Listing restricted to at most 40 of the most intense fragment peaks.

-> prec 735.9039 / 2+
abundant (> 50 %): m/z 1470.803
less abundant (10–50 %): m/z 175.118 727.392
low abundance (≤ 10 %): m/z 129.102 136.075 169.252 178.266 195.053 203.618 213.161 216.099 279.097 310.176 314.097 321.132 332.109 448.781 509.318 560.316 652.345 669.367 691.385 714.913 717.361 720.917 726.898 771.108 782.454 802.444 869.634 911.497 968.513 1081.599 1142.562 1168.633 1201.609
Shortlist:
* RLQK[+27.9949]DLEGLSQR	moderate
Identified fragments: 175.118 is y1; 560.316 is y5; 652.345 is b5-NH3; 669.367 is b5; 726.898 is precursor-H2O(2+); 727.392 is precursor-NH3(2+); 782.454 is b6; 802.444 is y7; 911.497 is b7; 968.513 is b8; 1081.599 is b9; 1168.633 is b10; 1201.609 is y10; 1470.803 is precursor

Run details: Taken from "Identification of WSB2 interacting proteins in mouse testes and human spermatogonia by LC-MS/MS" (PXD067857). The study covers Homo sapiens and Mus musculus. The study identifies proteins interacting with WSB2 in mouse testes and in a human spermatogonia cell line. Lysates were immunoprecipitated with an anti-WSB2 antibody or control IgG and the co-precipitated proteins identified by label-free LC-MS/MS. Conditions of this sample: material: testis lysate; treatment: control IgG pull-down. Digestion enzyme: trypsin. For these measurements the instrument was Orbitrap Fusion Lumos. Where isotope peaks gave a fragment's charge, it was converted to its singly charged m/z.